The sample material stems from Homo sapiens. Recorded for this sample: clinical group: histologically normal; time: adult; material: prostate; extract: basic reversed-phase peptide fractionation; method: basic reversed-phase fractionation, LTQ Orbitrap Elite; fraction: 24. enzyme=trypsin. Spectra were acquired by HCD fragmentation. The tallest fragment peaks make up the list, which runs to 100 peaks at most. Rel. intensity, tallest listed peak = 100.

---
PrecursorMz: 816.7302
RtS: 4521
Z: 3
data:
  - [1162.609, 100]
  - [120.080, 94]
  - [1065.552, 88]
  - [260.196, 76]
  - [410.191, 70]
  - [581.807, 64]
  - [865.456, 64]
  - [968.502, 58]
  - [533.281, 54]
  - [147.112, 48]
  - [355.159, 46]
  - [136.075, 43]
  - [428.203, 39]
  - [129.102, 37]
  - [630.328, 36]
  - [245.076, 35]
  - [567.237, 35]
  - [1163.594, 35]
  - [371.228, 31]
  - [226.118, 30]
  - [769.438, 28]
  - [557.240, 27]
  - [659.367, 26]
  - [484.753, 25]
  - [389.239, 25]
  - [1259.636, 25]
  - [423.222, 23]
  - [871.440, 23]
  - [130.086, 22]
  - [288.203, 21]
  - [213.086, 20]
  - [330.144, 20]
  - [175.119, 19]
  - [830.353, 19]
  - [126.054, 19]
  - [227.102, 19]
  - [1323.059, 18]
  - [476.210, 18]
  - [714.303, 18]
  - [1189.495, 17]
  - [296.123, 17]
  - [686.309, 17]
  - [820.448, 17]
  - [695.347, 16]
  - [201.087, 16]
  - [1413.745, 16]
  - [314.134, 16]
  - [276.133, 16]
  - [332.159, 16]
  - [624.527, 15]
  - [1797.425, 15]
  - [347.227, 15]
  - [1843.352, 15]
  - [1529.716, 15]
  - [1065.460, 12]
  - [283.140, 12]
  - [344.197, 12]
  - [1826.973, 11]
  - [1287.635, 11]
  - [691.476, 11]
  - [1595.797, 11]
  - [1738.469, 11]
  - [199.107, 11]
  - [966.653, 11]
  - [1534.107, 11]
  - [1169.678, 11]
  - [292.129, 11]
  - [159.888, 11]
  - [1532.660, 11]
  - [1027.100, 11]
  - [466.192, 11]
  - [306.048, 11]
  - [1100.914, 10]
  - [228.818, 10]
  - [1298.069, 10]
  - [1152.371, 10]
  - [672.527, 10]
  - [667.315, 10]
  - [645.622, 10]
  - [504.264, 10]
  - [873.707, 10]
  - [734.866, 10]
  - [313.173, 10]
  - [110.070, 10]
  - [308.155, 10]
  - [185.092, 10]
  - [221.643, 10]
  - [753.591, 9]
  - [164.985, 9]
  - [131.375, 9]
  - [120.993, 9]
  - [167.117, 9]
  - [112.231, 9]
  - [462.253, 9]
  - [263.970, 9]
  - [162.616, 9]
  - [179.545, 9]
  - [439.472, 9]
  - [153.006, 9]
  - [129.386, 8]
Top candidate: EAFQPQEPDFPPPPPDLEQ(deam)LR
How sure: near certain, 99%
PTMs: deamidation on Q19 | Precursor error: +1.7 ppm | Explained intensity: 38% | Protein: Vinculin (VCL, P18206) | Position in protein: 833-853 | Organism: Homo sapiens | Order not fixed by the main ion series: E1-A2, F3-Q4, P5-E7, P8-F10, P15-D16, L17-Q19
Peak annotations: 120.080 immonium F; 175.119 y1; 201.087 b2; 288.203 y2; 330.144 b3-H2O; 355.159 internal PQE; 423.222 internal PPDL; 476.210 b4; 484.753 y8++; 533.281 y9++; 567.237 internal PQEPD; 581.807 y10++; 630.328 y11++; 659.367 y5; 695.347 y12-NH3++; 714.303 internal PQEPDF; 830.353 b7; 871.440 y7; 968.502 y8; 1065.552 y9; 1162.609 y10; 1189.495 b10